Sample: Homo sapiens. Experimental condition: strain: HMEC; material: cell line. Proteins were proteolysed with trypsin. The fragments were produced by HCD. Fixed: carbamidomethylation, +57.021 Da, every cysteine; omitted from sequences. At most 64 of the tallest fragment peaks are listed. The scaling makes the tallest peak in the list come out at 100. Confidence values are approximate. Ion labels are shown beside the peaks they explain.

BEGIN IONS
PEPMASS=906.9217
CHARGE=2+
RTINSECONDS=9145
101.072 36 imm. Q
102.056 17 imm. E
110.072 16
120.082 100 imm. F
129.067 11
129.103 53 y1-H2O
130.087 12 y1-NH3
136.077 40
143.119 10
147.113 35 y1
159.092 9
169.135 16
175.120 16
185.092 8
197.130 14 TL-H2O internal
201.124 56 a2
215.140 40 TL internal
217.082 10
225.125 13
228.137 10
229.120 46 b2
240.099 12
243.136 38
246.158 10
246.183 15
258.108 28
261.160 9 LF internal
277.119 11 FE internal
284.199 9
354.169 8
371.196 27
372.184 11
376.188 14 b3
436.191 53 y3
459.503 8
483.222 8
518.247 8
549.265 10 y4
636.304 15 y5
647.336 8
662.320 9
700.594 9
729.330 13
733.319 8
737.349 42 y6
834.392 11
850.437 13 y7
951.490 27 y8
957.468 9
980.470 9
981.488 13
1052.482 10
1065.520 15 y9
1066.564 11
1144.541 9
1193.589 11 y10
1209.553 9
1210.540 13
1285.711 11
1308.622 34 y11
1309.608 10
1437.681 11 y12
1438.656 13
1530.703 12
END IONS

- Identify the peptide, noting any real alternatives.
  N[+0.9840]LFEDQNTLTSICEK, confident

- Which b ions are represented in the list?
  b2 and b3.

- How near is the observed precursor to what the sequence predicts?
  The m/z calculates to 906.9196, so the error is +2.3 ppm.

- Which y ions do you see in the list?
  y1, y3, y4, y5, y6, y7, y8, y9, y10, y11 and y12.